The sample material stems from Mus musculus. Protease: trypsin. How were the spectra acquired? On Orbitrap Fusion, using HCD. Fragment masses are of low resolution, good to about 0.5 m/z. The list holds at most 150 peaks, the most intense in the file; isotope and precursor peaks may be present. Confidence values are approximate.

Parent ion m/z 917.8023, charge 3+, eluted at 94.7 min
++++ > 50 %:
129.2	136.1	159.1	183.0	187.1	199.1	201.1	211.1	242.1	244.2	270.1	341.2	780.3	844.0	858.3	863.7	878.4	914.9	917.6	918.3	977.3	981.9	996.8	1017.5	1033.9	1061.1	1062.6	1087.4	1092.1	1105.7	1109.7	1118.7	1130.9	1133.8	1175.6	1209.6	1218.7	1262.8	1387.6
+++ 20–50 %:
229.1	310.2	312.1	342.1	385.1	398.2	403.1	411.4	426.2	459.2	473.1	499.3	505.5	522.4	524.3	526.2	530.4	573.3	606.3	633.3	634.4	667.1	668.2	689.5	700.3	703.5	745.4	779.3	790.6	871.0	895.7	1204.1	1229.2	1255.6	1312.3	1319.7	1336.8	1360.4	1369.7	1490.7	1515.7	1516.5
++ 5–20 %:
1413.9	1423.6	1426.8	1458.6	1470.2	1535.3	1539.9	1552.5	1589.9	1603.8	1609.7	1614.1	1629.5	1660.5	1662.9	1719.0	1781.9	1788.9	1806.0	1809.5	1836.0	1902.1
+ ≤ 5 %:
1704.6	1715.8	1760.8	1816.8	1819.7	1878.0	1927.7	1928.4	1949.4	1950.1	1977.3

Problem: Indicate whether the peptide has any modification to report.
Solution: No, nothing to report.

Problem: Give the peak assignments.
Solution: 129.2 y(1)-H2O, 136.1 imm(Y), 201.1 a(2), 229.1 b(2), 403.1 b(4), 459.2 y(8)(2+), 573.3 y(5), 858.3 y(15)(2+), 914.9 y(16)(2+), 996.8 y(17)(2+), 1017.5 y(9), 1061.1 y(18)(2+), 1118.7 y(19)(2+), 1218.7 y(21)(2+), 1319.7 y(23)(2+), 1387.6 y(12), 1515.7 y(13), 1516.5 y(13) isotope, 1603.8 b(14)-H2O, 1715.8 y(15), 1836.0 b(16)

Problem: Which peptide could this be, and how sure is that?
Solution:
  LDSSLDEYLSLQEQLTDVEKLQGK, 99%

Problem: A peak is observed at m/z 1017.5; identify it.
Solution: The peak at m/z 1017.5 comes from y(9), that is, the last 9 residues (TDVEKLQGK), charge 1+.

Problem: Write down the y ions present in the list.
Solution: y5, y8, y9, y12, y13, y15, y16, y17, y18, y19, y21 and y23.

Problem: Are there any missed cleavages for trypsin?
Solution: The peptide has 1, after K20.